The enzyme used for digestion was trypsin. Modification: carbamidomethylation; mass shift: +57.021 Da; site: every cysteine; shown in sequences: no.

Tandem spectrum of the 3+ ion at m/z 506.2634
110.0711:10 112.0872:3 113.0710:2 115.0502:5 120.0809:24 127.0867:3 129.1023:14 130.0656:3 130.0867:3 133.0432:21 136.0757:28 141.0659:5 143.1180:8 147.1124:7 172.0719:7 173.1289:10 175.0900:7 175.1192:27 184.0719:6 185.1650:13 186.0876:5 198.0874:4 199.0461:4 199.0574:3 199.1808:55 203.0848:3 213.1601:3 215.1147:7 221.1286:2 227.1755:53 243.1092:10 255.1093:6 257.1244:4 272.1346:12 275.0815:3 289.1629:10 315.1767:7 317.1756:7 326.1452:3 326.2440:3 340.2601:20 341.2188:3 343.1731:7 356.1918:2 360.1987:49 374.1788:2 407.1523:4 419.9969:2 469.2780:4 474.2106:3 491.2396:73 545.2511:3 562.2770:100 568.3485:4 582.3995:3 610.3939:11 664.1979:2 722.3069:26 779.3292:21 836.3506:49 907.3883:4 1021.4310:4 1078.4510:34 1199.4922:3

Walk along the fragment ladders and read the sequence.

Precursor neutral mass is 1515.768 Da (m/z 506.2634, charge state 3+).

The y ions, taken from the C-terminus, build up from water plus a proton (19.018):
y1 175.1192: +156.1014 = R
y2 289.1629: +114.0437 = N
y3 360.1987: +71.0358 = A
y4 491.2396: +131.0409 = M
y5 562.2770: +71.0374 = A
y6 722.3069: +160.0299 = C(+57.02)
y7 779.3292: +57.0223 = G
y8 836.3506: +57.0214 = G
y9 907.3883: +71.0377 = A
y? 1021.4310: +114.0427 = tentatively N, or G + G
y? 1078.4510: +57.0200 = G
Last y ion to MH+: 438.32 = an open gap

The b series goes from the N-terminus, and its starting value is a proton (1.007):
b2 227.1755: +226.1682 = tentatively L/I + L/I
b3 340.2601: +113.0846 = L/I
b? 610.3939: +270.1338 = maybe N + R; order not shown

Joining the ladders at b 340.2601 and y 1078.4510: 99.07 = V

These steps get as far as <226.1682>LVG<114.0427>AGGCAMANR, leaving the gaps open. L stands for leucine or isoleucine, which have the same mass.

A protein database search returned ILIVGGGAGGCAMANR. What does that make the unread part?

226.1682: IL, 226.168 by calculation
114.0427: GG, 114.043 by calculation
Its calculated mass is 1515.765 Da, and the precursor gives 1515.768.

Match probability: 99%
Marked peaks:
immonium R-NH3 112.0872
int GG 115.0502
immonium C(cam) 133.0432
int GGG 172.0719
int AM-CO 175.0900
y1 175.1192
int IV-CO 185.1650
int AN 186.0876
a2 199.1808
int AM 203.0848
int IV 213.1601
b2 227.1755
int GGGA 243.1092
y2-NH3 272.1346
int GGC 275.0815
y2 289.1629
int LIV 326.2440
b3 340.2601
y3-NH3 343.1731
y3 360.1987
y4-NH3 474.2106
y4 491.2396
y5-NH3 545.2511
y5 562.2770
a7 582.3995
b7 610.3939
y6 722.3069
y7 779.3292
y8 836.3506
y9 907.3883
y11 1021.4310
y12 1078.4510